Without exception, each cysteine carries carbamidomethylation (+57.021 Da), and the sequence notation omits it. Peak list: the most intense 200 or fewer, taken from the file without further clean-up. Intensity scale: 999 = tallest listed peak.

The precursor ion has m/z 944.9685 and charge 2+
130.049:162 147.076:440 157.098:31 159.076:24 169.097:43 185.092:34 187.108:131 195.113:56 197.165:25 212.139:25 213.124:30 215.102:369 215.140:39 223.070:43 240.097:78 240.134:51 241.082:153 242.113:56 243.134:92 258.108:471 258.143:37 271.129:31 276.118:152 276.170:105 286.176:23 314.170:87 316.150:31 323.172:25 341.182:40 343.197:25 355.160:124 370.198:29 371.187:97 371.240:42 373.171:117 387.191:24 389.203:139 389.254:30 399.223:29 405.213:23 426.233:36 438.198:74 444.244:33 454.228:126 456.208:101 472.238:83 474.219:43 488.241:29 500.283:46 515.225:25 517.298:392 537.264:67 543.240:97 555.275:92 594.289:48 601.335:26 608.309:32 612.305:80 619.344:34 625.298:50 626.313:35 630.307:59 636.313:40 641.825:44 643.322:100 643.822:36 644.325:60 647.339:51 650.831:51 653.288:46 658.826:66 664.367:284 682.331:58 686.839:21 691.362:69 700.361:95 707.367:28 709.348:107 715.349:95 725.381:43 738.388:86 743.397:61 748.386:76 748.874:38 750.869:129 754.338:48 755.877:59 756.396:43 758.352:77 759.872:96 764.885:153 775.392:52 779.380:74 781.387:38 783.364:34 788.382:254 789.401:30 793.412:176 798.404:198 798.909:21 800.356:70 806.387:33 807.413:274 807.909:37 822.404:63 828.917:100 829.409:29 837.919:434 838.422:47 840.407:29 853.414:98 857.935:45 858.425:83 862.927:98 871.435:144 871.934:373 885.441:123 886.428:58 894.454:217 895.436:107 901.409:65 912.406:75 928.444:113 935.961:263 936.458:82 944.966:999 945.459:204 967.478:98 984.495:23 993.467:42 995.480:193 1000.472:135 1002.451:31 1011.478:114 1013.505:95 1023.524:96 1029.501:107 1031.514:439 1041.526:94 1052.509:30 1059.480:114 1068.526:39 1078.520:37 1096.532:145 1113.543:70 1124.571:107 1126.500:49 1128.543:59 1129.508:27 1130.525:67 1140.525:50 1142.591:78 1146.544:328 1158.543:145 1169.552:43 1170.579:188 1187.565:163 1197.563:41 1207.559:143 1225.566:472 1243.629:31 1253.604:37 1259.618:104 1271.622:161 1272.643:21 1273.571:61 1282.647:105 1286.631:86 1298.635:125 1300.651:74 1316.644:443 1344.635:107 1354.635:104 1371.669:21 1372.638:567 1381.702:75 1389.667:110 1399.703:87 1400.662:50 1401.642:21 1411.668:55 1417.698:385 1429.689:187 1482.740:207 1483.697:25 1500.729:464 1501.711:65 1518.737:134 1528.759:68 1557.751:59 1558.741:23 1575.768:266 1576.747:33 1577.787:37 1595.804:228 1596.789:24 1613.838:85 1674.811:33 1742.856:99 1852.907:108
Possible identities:
- VDVGTTGLDHTEFKLEQ (prob. 99%)
Modified residues: none; Elemental formula: C82H129N21O30; Theoretical neutral mass: 1887.9214 Da; Precursor error: +0.5 ppm; Share of listed intensity explained: 67%; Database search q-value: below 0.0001; Stretches of unproven order: none
Peak labels: 944.97: prec^2+, 1372.64: b13, 1225.57: b12, 258.11: y2-H2O, 1500.73: b14, 1316.64: y11, 147.08: y1, 1031.51: y8, 837.92: y15^2+, 517.30: y4, 1417.70: y12, 871.93: b16^2+, 215.10: b2, 1146.54: y9, 664.37: y5, 807.41: b15^2+, 1575.77: y14, 935.96: prec-H2O^2+, 788.38: y14^2+, 1595.80: b15-H2O, 894.45: y7, 1482.74: b14-H2O, 945.46: prec^2+ isotope, 798.40: b15-H2O^2+, 995.48: b10, 793.41: y6, 130.05: y1-NH3, 276.12: y2, 1096.53: b11, 1207.56: b12-H2O, 389.20: y3, 1518.74: y13, 187.11: a2, 750.87: b14^2+, 454.23: b5-H2O, 1298.64: y11-H2O, 373.17: int(DVGT), 709.35: y12^2+, 895.44: y16^2+, 1344.64: a13, 276.17: int(FK), 1354.64: b13-H2O, 1259.62: y10, 828.92: y15-H2O^2+, 1742.86: b16, 862.93: b16-H2O^2+, 967.48: a10, 371.19: b4, 759.87: y13^2+, 1013.51: y8-H2O, 555.28: b6-H2O, 243.13: int(LE), 1399.70: y12-H2O, 314.17: b3, 1613.84: b15, 472.24: b5, 858.43: b9, 936.46: prec-H2O^2+ isotope, 612.31: b7-H2O, 779.38: y14-H2O^2+, 658.83: y11^2+, 1501.71: y13-NH3, 743.40: b8, 1128.54: y9-H2O, 1557.75: y14-H2O, 630.31: b7, 886.43: y16-H2O^2+, 775.39: y6-H2O, 240.13: int(VGT-H2O), 647.34: y5-NH3, 1400.66: y12-NH3, 838.42: y15^2+ isotope, 725.38: b8-H2O, 215.14: int(LE-CO), 1068.53: a11, 807.91: b15^2+ isotope, 258.14: int(VGT), 1078.52: b11-H2O, 1674.81: y15, 444.24: a5, 157.10: int(VG), 389.25: int(FKL), 840.41: b9-H2O, 829.41: y15-NH3^2+, 1129.51: y9-NH3, 515.23: int(HTEF), 1483.70: b14-NH3, 343.20: a4, 159.08: int(GT), 286.18: a3, 405.21: int(EFK), 798.91: b15-H2O^2+ isotope

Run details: The sample was prepared from Sordaria macrospora. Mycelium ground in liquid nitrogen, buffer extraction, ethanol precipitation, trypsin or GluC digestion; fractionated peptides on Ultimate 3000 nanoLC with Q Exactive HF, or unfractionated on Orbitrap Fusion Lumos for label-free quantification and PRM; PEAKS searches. Recorded for this sample: strain: R19027 (wild type); genotype: wild type; genome: PRJNA391581; material: mycelium; time: 7 days; medium: BMM liquid medium; method: trypsin digestion, pH 8. The proteins were cleaved with trypsin.